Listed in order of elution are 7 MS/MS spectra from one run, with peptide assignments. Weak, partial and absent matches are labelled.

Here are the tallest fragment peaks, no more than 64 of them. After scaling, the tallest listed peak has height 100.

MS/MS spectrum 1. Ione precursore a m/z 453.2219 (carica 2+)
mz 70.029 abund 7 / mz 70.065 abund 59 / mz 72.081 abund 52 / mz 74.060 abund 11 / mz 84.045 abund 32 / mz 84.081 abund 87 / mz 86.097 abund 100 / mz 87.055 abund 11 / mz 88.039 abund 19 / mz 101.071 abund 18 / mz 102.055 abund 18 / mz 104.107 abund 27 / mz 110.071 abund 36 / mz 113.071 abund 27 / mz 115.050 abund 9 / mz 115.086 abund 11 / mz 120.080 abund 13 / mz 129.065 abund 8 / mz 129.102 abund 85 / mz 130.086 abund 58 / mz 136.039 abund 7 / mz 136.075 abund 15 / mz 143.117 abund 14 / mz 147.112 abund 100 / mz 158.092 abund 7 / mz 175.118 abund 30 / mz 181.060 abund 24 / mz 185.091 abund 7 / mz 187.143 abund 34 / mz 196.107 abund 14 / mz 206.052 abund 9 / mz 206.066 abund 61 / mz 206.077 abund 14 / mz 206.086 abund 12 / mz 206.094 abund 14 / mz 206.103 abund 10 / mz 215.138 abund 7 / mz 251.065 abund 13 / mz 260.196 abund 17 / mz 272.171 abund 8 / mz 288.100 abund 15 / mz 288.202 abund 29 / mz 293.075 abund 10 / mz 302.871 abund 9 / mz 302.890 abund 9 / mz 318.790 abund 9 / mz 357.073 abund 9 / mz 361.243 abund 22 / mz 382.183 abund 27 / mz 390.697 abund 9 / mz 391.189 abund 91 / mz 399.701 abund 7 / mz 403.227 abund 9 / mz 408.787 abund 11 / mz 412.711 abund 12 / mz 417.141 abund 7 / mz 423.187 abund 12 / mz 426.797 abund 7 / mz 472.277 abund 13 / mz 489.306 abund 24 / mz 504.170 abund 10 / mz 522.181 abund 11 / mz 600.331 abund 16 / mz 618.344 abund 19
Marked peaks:
147.112 → y1 +K
260.196 → y2 +I
361.243 → y3 +T
489.306 → y4 +Q
618.344 → y5 +E
288.100 → b2 +[Delta:H(2)C(2)]-NM[Oxidation]
417.141 → b3 +E
129.102 → y1-18
130.086 → y1-17
472.277 → y4-17
600.331 → y5-18
113.071 → a1
74.060 → imm(T)
84.045 → imm(E-18)
84.081 → imm(K-17)
86.097 → imm(L/I)
87.055 → imm(N)
101.071 → imm(Q)
102.055 → imm(E)
Proposed peptide: [Delta:H(2)C(2)]-NM[Oxidation]EQTIK, probability 0.90

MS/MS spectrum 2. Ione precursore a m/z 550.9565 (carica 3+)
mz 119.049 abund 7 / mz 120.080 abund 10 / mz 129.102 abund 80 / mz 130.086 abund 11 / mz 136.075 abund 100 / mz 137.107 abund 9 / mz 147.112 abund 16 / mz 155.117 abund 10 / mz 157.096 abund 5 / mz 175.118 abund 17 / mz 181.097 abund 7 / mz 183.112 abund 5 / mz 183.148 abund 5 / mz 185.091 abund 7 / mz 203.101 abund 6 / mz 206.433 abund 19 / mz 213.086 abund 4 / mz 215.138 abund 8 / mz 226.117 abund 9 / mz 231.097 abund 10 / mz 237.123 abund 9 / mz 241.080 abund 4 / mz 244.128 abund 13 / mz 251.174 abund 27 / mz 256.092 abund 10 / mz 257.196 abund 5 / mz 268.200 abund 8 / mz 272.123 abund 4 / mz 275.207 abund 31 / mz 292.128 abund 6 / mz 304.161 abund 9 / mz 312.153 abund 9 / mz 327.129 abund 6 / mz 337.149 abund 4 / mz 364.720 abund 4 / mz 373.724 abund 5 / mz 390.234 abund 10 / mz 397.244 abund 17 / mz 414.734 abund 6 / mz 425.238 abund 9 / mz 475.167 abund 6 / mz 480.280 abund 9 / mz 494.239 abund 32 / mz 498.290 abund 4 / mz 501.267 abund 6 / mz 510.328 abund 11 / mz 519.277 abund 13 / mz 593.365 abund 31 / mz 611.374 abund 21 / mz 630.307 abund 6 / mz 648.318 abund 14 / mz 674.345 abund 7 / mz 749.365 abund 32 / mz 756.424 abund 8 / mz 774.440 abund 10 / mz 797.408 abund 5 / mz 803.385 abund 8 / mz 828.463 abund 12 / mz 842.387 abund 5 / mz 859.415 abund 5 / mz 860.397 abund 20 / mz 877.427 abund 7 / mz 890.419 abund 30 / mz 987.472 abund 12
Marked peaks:
147.112 → y1 +K
275.207 → y2 +K
390.234 → y3 +D
519.277 → y4 +E
648.318 → y5 +E
749.365 → y6 +T
877.427 → y7 +Q
268.200 → b2 +[Delta:H(2)C(2)]-IK
397.244 → b3 +E
510.328 → b4 +L
611.374 → b5 +T
774.440 → b6 +Y
129.102 → y1-18
130.086 → y1-17
257.196 → y2-18
501.267 → y4-18
630.307 → y5-18
859.415 → y7-18
860.397 → y7-17
251.174 → b2-17
593.365 → b5-18
756.424 → b6-18
203.101 → internal TE-28
213.086 → internal TE-18
215.138 → internal LT
231.097 → internal TE
244.128 → internal DK
292.128 → internal YQ
475.167 → internal TEED
136.075 → imm(Y)
Proposed peptide: [Delta:H(2)C(2)]-IKELTYQTEEDKK, probability 0.90
Protein's organism: Mus musculus

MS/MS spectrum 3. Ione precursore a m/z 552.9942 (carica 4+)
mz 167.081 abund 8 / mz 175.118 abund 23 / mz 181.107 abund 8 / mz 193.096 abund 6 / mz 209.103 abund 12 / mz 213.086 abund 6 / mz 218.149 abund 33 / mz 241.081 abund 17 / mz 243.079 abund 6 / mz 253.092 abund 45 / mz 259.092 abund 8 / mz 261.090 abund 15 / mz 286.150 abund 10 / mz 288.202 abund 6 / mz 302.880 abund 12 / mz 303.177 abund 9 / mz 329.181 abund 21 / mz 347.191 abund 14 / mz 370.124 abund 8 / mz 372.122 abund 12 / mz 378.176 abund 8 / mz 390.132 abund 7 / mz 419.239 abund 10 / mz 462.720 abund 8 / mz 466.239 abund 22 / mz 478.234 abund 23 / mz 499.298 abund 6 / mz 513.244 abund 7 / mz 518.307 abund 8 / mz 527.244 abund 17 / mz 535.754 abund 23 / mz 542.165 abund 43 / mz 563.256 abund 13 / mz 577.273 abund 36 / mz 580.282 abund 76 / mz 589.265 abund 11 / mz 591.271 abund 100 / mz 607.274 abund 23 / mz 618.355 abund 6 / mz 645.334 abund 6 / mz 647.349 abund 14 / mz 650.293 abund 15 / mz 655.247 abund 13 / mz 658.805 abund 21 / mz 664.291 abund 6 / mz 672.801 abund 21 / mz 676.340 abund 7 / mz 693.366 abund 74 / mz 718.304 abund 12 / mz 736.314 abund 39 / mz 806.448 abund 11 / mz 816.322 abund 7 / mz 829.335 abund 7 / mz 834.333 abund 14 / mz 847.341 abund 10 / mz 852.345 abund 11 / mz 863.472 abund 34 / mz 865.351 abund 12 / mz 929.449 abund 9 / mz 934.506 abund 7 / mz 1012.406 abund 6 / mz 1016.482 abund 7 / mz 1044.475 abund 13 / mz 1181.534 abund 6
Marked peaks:
218.149 → y2 +AK
347.191 → y3 +E
478.234 → y4 +M
607.274 → y5 +E
736.314 → y6 +E
865.351 → y7 +E
253.092 → b2 +HD
542.165 → b4 +C[Propionamide]D
655.247 → b5 +L
462.720 → b7^2 +LR
527.244 → b8^2 +E
1181.534 → b9 +Q
591.271 → b9^2
672.801 → b10^2 +Y
329.181 → y3-18
589.265 → y5-18
718.304 → y6-18
847.341 → y7-18
664.291 → b10-17^2
241.081 → internal EE-18
243.079 → internal EM-18
259.092 → internal EE
261.090 → internal EM
286.150 → internal RE
372.122 → internal EEM-18
390.132 → internal EEM
577.273 → internal REQY
Proposed peptide: HDC[Propionamide]DLLREQYEEEMEAK, probability 0.75

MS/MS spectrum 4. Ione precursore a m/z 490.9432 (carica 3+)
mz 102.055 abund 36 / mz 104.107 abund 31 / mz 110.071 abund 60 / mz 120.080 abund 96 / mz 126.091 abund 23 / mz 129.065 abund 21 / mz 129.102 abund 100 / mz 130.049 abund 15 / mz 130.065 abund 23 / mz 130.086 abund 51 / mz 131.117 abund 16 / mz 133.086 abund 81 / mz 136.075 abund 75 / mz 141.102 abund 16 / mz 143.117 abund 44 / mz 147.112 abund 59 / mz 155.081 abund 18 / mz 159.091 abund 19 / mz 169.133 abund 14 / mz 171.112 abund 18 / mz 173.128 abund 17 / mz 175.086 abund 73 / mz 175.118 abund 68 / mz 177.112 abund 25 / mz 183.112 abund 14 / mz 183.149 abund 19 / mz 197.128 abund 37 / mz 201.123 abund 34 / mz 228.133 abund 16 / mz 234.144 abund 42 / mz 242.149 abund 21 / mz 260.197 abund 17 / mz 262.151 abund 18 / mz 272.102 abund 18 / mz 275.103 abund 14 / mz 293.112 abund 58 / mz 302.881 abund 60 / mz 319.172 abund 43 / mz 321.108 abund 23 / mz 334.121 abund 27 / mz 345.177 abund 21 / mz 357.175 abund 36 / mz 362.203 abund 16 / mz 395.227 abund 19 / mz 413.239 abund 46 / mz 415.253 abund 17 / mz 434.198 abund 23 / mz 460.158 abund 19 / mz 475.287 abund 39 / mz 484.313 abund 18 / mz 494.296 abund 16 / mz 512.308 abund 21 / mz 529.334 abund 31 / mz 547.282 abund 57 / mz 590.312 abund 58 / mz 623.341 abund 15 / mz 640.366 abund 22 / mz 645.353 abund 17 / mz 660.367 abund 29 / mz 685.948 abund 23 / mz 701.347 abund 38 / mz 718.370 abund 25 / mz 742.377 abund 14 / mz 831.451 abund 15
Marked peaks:
147.112 → y1 +K
234.144 → y2 +S
362.203 → y3 +Q
475.287 → y4 +L
590.312 → y5 +D
718.370 → y6 +Q
831.451 → y7 +L
171.112 → b1 +[Acetyl]-K
413.239 → b3 +LE
512.308 → b4 +V
640.366 → b5 +Q
129.102 → y1-18
130.086 → y1-17
345.177 → y3-17
701.347 → y6-17
395.227 → b3-18
494.296 → b4-18
623.341 → b5-17
143.117 → a1
484.313 → a4
357.175 → internal EVQ
102.055 → imm(E)
Proposed peptide: [Acetyl]-KLEVQLQDLQSK, probability 0.90
Protein's organism: Mus musculus

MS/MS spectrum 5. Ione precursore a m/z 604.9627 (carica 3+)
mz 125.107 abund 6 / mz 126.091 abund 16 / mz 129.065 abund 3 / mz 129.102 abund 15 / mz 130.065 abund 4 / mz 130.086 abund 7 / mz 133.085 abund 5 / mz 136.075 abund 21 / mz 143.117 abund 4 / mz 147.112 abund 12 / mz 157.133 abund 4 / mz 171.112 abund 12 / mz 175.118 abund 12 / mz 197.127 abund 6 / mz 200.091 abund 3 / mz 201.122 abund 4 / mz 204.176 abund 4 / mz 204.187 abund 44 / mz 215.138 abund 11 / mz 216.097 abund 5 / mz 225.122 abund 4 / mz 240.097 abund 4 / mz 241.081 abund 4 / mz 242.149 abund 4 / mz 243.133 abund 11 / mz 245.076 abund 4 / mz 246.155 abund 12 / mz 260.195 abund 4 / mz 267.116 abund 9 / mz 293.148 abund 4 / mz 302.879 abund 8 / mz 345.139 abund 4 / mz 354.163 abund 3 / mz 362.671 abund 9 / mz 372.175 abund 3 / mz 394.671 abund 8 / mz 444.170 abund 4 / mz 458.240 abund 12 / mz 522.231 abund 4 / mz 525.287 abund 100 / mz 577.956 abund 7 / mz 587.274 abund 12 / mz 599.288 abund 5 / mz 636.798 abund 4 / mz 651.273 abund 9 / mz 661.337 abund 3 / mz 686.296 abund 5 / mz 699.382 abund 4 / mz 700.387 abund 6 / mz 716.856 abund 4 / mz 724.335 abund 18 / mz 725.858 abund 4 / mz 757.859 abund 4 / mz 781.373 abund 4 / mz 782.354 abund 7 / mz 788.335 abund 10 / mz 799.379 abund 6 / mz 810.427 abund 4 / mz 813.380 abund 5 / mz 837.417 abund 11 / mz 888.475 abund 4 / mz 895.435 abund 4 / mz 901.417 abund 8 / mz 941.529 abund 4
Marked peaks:
175.118 → y1 +R
246.155 → y2 +A
522.231 → y4 +M[Oxidation]E
651.273 → y5 +E
788.335 → y6 +H
394.671 → y6^2
901.417 → y7 +L
636.798 → y10^2 +EEI
757.859 → y12^2 +EL
171.112 → b1 +[Acetyl]-K
799.379 → b6
587.274 → y5-64
724.335 → y6-64
362.671 → y6-64^2
837.417 → y7-64
725.858 → y12-64^2
813.380 → y13-17^2
781.373 → b6-18
782.354 → b6-17
895.435 → b7-17
143.117 → a1
599.288 → precursor-17^3
354.163 → internal ELE-18
372.175 → internal ELE
Proposed peptide: [Acetyl]-KQELEEILHEM[Oxidation]EAR, probability 0.80

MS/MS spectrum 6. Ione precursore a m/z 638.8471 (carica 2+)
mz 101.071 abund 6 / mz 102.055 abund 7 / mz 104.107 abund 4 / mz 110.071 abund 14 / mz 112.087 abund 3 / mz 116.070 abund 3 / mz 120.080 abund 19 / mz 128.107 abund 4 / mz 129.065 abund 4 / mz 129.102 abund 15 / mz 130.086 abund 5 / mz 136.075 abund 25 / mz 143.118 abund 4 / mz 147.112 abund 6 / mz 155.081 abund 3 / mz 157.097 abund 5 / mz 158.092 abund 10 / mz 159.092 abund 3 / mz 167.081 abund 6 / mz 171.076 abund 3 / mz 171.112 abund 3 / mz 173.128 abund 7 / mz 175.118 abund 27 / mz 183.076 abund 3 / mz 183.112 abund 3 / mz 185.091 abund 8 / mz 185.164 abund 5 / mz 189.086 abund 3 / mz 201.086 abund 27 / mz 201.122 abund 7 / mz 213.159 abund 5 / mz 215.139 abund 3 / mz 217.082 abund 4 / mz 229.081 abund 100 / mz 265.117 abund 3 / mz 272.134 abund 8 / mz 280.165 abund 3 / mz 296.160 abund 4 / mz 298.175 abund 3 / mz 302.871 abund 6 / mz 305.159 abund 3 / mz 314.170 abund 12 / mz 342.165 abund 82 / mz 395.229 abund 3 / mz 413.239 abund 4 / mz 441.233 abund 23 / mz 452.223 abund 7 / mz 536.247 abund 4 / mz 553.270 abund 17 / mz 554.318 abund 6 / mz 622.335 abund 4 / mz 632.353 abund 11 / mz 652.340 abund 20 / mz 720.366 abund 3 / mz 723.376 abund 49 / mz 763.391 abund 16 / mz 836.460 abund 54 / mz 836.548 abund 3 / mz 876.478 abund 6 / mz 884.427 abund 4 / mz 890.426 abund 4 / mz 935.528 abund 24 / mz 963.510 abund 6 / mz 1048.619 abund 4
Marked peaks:
175.118 → y1 +R
452.223 → y3 +YN
553.270 → y4 +T
652.340 → y5 +V
723.376 → y6 +A
836.460 → y7 +I
935.528 → y8 +V
1048.619 → y9 +I
229.081 → b2 +[Delta:H(2)C(2)]-SD
342.165 → b3 +I
441.233 → b4 +V
554.318 → b5 +I
158.092 → y1-17
272.134 → y2-17
536.247 → y4-17
201.086 → a2
314.170 → a3
413.239 → a4
143.118 → internal AV-28
171.112 → internal AV
173.128 → internal VT-28
183.112 → internal VT-18
185.164 → internal IV-28
201.122 → internal VT
213.159 → internal IV
265.117 → internal TY
112.087 → imm(R-17)
136.075 → imm(Y)
Proposed peptide: [Delta:H(2)C(2)]-SDIVIAVTYNR, probability 0.85
Protein's organism: Mus musculus

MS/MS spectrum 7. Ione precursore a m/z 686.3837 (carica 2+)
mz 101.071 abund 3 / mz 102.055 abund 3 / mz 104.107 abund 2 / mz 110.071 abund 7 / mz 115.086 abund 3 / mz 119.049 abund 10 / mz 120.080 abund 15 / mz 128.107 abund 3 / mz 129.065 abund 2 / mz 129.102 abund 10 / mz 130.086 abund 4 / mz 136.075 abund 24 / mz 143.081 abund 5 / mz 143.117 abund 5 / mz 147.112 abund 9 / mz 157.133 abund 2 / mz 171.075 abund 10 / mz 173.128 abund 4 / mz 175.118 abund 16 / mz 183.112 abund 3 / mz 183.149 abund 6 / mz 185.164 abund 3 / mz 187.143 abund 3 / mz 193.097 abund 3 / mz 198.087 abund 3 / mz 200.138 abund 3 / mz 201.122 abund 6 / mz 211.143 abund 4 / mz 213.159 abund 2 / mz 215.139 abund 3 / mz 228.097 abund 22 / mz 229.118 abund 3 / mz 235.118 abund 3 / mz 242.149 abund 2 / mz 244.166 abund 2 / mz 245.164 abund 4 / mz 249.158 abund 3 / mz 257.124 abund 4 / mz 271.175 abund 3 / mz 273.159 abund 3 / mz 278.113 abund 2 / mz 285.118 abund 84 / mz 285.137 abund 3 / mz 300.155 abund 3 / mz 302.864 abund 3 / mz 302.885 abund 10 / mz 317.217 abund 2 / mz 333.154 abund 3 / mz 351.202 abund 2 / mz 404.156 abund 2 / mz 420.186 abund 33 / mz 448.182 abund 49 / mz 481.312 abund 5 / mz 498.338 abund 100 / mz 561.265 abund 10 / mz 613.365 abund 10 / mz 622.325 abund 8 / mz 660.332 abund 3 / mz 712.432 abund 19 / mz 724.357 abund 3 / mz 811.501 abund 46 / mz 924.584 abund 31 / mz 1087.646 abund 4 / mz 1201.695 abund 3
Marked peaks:
175.118 → y1 +R
498.338 → y4 +PIL
613.365 → y5 +D
712.432 → y6 +V
811.501 → y7 +V
924.584 → y8 +I
1087.646 → y9 +Y
1201.695 → y11 +GG
171.075 → b2 +[Delta:H(2)C(2)]-SG
228.097 → b3 +G
285.118 → b4 +G
448.182 → b5 +Y
561.265 → b6 +I
660.332 → b7 +V
271.175 → y2-17
481.312 → y4-17
143.081 → a2
257.124 → a4
420.186 → a5
183.149 → internal PI-28
185.164 → internal IV-28
211.143 → internal PI
213.159 → internal IV
278.113 → internal GGY
136.075 → imm(Y)
Proposed peptide: [Delta:H(2)C(2)]-SGGGYIVVDPILR, probability 0.90
Protein's organism: Mus musculus

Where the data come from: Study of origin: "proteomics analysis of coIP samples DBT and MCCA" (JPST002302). Species sampled: Mus musculus. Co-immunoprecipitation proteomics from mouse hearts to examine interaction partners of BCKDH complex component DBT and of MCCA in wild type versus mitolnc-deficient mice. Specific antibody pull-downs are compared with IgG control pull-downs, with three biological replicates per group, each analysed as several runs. Sample details: genotype: wild type; treatment: anti-MCCA antibody pull-down. Proteins were proteolysed with trypsin. Mass spectrometer: Q Exactive. Fragmentation method: HCD.